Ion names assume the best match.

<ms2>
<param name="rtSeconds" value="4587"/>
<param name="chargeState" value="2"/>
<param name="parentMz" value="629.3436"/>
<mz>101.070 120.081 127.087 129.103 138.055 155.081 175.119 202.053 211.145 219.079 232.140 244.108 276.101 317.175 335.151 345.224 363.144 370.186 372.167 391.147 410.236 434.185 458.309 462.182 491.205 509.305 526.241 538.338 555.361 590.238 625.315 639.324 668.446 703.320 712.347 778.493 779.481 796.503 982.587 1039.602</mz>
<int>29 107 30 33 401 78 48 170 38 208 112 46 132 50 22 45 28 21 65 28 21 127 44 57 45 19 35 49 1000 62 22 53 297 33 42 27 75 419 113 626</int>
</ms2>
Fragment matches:
175.119: y1 +R
232.140: y2 +G
345.224: y3 +L
458.309: y4 +L
555.361: y5 +P
668.446: y6 +I
796.503: y7 +Q
982.587: y8 +W
1039.602: y9 +G
219.079: b2 +AM(ox)
276.101: b3 +G
462.182: b4 +W
590.238: b5 +Q
703.320: b6 +I
538.338: y5-17
779.481: y7-17
155.081: b2-64
526.241: b5-64
639.324: b6-64
434.185: a4
211.145: internal IP
244.108: internal GW
372.167: internal GWQ
101.070: Imm-Q
Putative peptide: AM(ox)GWQIPLLGR (0.99)
Molecular formula: C57H92N16O14S
Calculated monoisotopic mass: 1256.6700 Da
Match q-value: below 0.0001
Protein: Fatty acid synthase subunit beta (SMACR_00840, A0A8S8ZKQ6)
Residues: 670-680
Organism: Sordaria macrospora
Neutral mass: 1256.673 Da
Order not shown by the fragments: A1-M2

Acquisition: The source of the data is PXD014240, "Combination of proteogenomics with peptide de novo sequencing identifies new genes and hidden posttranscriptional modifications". Source organism: Sordaria macrospora. Sample conditions: strain: R19027 (wild type); genotype: wild type; genome: PRJNA391581; material: mycelium; time: 7 days; medium: BMM liquid medium; method: trypsin digestion, pH 8. Peptides were produced with trypsin as the protease.